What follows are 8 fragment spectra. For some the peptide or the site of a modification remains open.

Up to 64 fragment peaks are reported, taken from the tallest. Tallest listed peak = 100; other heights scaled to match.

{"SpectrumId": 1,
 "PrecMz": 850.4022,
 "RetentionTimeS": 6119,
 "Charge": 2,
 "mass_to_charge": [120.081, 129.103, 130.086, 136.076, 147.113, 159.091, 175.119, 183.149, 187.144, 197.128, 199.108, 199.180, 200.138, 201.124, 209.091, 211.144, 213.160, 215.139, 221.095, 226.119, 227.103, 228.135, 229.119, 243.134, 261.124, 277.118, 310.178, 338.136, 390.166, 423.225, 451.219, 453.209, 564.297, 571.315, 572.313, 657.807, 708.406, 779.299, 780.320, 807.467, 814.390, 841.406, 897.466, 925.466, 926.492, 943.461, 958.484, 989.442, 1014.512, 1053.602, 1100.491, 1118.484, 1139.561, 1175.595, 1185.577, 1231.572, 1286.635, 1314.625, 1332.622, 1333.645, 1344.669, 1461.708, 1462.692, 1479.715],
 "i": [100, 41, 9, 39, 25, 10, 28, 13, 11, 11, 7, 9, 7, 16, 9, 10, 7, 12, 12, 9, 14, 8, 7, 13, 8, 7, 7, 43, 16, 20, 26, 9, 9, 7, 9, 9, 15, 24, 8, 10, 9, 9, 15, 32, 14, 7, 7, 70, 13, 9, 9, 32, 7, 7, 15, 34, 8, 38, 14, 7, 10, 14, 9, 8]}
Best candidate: EPELLEPIPYEFMA, carrying a sodium ion in place of a proton (+21.982 Da) at an undetermined site - strong
Peak assignments:
* 221.095 = y(2) +MA
* 1118.484 = y(9)
* 1231.572 = y(10) +L
* 1344.669 = y(11) +L
* 227.103 = b(2) +EP
* 943.461 = b(8)
* 1332.622 = b(11) +PYE
* 1479.715 = b(12) +F
* 1100.491 = y(9)-H2O
* 209.091 = b(2)-H2O
* 338.136 = b(3)-H2O
* 451.219 = b(4)-H2O
* 564.297 = b(5)-H2O
* 925.466 = b(8)-H2O
* 1185.577 = b(10)-H2O
* 1314.625 = b(11)-H2O
* 1461.708 = b(12)-H2O
* 199.108 = a(2)
* 841.406 = p-H2O^2+
* 183.149 = internal PI-CO
* 211.144 = internal PI
* 215.139 = internal EL-CO
* 243.134 = internal EL
* 261.124 = internal PY
* 277.118 = internal EF
* 390.166 = internal PYE
* 120.081 = F immonium
* 136.076 = Y immonium

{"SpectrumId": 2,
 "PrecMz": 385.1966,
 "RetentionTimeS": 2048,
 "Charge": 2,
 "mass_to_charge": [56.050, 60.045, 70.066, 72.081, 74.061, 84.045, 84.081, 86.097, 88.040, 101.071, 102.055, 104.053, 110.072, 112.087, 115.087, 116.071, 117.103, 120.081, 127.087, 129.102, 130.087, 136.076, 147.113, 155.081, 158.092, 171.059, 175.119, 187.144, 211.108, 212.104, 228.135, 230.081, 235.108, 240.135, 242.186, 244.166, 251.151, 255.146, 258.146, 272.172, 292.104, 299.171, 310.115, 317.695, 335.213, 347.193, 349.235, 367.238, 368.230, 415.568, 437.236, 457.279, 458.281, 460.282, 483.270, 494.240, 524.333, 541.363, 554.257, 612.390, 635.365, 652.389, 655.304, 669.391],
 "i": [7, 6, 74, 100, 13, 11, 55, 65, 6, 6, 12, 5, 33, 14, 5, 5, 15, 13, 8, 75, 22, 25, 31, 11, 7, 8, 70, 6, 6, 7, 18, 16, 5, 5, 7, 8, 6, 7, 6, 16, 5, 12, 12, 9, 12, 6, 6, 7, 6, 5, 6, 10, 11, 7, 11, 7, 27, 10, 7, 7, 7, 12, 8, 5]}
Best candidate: GDHLAEK - moderate
Peak assignments:
* 147.113 = y(1) +K
* 347.193 = y(3) +AE
* 460.282 = y(4) +L
* 299.171 = y(5)^2+ +H
* 310.115 = b(3) +GDH
* 212.104 = b(4)^2+ +L
* 494.240 = b(5) +A
* 129.102 = y(1)-H2O
* 130.087 = y(1)-NH3
* 258.146 = y(2)-H2O
* 292.104 = b(3)-H2O
* 84.045 = E-H2O immonium
* 84.081 = K-NH3 immonium
* 86.097 = L/I immonium
* 88.040 = D immonium
* 102.055 = E immonium
* 110.072 = H immonium

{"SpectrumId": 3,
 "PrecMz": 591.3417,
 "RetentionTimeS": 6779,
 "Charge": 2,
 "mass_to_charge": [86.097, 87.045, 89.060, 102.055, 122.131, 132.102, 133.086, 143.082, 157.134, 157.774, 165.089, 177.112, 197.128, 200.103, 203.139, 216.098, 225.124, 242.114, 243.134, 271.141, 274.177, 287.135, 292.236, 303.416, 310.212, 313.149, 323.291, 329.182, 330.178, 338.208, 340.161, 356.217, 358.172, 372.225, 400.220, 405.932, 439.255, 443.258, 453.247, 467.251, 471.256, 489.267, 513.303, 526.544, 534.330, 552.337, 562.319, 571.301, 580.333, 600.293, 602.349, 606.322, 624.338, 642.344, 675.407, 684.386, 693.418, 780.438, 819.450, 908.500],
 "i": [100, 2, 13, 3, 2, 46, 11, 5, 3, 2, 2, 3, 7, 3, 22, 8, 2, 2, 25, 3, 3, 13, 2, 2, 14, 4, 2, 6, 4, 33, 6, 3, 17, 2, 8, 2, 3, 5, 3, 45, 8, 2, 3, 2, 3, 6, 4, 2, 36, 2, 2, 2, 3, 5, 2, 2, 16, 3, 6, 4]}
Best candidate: no confident match

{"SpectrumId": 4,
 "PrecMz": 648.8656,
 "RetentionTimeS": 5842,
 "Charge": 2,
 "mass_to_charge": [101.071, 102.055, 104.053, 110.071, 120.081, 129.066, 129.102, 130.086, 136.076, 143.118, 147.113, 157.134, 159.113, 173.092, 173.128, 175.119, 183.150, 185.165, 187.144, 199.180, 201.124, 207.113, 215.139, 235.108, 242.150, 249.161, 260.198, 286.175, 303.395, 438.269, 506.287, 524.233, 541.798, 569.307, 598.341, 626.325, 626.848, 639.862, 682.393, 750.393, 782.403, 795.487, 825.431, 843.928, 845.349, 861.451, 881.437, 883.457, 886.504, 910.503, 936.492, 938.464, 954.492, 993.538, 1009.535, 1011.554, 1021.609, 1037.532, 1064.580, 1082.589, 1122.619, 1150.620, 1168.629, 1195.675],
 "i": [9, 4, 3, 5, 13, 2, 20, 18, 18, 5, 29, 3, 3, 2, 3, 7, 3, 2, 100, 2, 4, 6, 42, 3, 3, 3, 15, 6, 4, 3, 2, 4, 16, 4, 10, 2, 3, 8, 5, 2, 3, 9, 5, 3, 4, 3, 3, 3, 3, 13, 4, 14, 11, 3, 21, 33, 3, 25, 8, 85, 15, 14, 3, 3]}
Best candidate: none found

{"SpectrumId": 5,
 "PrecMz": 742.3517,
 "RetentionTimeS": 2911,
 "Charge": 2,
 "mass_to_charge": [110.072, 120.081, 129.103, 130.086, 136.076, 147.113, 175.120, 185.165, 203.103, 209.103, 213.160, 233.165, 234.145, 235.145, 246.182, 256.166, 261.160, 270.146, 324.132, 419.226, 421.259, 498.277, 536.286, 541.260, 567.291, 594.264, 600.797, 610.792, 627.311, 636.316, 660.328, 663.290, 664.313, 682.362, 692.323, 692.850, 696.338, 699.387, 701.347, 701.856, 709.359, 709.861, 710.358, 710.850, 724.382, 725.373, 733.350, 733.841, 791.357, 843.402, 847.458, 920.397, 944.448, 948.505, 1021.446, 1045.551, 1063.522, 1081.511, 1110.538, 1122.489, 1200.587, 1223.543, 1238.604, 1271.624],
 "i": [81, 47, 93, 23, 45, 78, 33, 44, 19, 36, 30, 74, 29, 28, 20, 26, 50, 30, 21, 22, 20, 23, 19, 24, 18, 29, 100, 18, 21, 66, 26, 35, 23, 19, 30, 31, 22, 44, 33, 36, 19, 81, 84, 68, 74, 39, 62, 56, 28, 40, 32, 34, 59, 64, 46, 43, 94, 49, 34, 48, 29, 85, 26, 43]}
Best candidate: unassigned

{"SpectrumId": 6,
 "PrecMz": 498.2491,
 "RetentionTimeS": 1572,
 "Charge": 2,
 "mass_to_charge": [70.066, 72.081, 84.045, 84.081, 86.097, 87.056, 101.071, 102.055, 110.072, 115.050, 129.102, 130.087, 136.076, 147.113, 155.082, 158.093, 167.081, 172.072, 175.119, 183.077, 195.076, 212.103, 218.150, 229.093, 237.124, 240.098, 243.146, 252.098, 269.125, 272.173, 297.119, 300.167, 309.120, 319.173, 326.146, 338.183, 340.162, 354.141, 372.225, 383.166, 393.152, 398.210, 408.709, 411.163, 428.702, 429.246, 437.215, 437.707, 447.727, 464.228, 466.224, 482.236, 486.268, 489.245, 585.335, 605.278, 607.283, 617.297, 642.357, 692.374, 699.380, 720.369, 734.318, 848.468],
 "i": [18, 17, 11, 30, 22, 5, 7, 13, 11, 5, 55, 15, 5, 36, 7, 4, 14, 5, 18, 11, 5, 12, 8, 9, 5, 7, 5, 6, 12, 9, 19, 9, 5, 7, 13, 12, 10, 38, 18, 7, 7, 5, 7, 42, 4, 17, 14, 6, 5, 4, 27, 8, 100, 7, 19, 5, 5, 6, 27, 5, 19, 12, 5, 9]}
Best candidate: (-18.01)-EAGGGGVGGPGAK - moderate
Peak assignments:
* 147.113 = y(1) +K
* 218.150 = y(2) +A
* 372.225 = y(4) +PG
* 429.246 = y(5) +G
* 486.268 = y(6) +G
* 585.335 = y(7) +V
* 642.357 = y(8) +G
* 699.380 = y(9) +G
* 183.077 = b(2) +(-18.01)-EA
* 240.098 = b(3) +G
* 297.119 = b(4) +G
* 354.141 = b(5) +G
* 411.163 = b(6) +G
* 129.102 = y(1)-H2O
* 130.087 = y(1)-NH3
* 393.152 = b(6)-H2O
* 84.045 = a(1)
* 155.082 = a(2)
* 212.103 = a(3)
* 269.125 = a(4)
* 326.146 = a(5)
* 383.166 = a(6)
* 489.245 = p-H2O^2+
* 87.056 = internal GG-CO
* 115.050 = internal GG
* 172.072 = internal GGG
* 229.093 = internal GGGG
* 70.066 = P immonium
* 72.081 = V immonium
* 84.081 = K-NH3 immonium
* 102.055 = E immonium

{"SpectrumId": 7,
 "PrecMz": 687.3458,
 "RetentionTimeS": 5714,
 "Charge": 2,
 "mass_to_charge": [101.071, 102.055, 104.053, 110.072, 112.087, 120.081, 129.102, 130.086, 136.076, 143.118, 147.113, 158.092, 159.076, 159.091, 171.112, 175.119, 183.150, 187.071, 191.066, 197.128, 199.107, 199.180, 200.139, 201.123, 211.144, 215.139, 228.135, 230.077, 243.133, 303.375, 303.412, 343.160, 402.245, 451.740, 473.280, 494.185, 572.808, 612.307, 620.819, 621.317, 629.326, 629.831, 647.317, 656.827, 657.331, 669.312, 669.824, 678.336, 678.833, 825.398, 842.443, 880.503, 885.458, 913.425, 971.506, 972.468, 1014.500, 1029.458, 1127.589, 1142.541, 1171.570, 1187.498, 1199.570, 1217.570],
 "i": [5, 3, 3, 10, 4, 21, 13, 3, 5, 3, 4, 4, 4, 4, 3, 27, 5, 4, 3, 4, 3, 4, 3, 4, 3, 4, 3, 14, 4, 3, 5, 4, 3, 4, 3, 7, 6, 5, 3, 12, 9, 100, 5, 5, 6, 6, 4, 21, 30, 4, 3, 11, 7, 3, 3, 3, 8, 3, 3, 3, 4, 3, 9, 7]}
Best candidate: DNLEFFLAGIGR and a sodium ion in place of a proton (+21.982 Da), position not fixed by the fragments - strong
Peak assignments:
* 175.119 = y(1) +R
* 402.245 = y(4) +GIG
* 473.280 = y(5) +A
* 880.503 = y(8) +FFL
* 572.808 = y(10)^2+ +LE(+21.98)
* 629.831 = y(11)^2+ +N
* 230.077 = b(2) +DN
* 343.160 = b(3) +L
* 494.185 = b(4) +E(+21.98)
* 1029.458 = b(9)
* 1142.541 = b(10) +I
* 1199.570 = b(11) +G
* 158.092 = y(1)-NH3
* 1014.500 = y(9)-NH3
* 1127.589 = y(10)-NH3
* 620.819 = y(11)-H2O^2+
* 621.317 = y(11)-NH3^2+
* 1171.570 = a(11)
* 678.336 = p-H2O^2+
* 678.833 = p-NH3^2+
* 143.118 = internal GI-CO
* 171.112 = internal GI
* 200.139 = internal NL-CO
* 228.135 = internal NL
* 112.087 = R-NH3 immonium
* 120.081 = F immonium

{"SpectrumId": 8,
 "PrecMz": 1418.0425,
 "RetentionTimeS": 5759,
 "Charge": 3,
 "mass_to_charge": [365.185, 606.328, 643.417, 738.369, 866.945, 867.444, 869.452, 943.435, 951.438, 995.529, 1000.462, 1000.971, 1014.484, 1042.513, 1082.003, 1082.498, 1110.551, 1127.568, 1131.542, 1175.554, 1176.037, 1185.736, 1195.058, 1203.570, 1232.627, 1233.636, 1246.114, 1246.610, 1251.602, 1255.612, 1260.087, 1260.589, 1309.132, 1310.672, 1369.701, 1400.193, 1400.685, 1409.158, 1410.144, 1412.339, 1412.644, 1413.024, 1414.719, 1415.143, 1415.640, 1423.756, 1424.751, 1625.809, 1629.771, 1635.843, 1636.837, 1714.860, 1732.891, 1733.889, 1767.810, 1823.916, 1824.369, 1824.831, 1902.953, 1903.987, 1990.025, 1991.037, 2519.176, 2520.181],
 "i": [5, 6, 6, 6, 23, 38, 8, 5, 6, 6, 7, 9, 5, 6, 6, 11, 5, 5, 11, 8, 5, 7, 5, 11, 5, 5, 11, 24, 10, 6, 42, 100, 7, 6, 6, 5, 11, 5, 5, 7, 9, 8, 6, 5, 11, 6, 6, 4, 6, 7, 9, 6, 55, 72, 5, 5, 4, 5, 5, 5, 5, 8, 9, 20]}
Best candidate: KAESGWFHVEEDRNTN(+0.98)VYVSGLPPDITVDEFIQLMSK - very weak / KAESGWFHVEEDRN(+0.98)TNVYVSGLPPDITVDEFIQLMSK - very weak / KAESGWFHVEEDRNTNVYVSGLPPDITVDEFIQLMSK as its M+1 isotope - very weak
Peak assignments under the best match:
* 365.185 = y(3) +MSK
* 606.328 = y(5) +QL
* 995.529 = y(8) +EFI
* 1110.551 = y(9) +D
* 1310.672 = y(11) +TV
* 1423.756 = y(12) +I
* 1635.843 = y(14) +PD
* 1732.891 = y(15) +P
* 866.945 = y(15)^2+
* 1902.953 = y(17) +GL
* 1990.025 = y(18) +S
* 1233.636 = y(22)^2+
* 943.435 = b(8)
* 1042.513 = b(9) +V
* 1415.640 = b(12) +EED
* 951.438 = b(16)^2+
* 1000.971 = b(17)^2+ +V
* 1082.498 = b(18)^2+ +Y
* 1175.554 = b(20)^2+ +VS
* 2520.181 = b(22) +GL
* 1260.589 = b(22)^2+
* 1309.132 = b(23)^2+ +P
* 1415.143 = b(25)^2+ +PD
* 1714.860 = y(15)-H2O
* 1195.058 = b(21)-H2O^2+
* 1251.602 = b(22)-H2O^2+
* 1412.339 = p-NH3^3+
* 867.444 = y(15)^2+ isotope
* 1424.751 = y(12) isotope
* 1636.837 = y(14) isotope
* 1733.889 = y(15) isotope
* 1991.037 = y(18) isotope

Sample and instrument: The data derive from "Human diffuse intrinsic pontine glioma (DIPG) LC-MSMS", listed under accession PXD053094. Organism of origin: Homo sapiens. Sample conditions: material: anti-Flag immunoprecipitate from whole-cell lysate; extract: Flag affinity pull-down, SDS-PAGE gel bands. Enzymatic digestion was performed using trypsin. Precursors were fragmented using HCD; instrument: Q Exactive HF.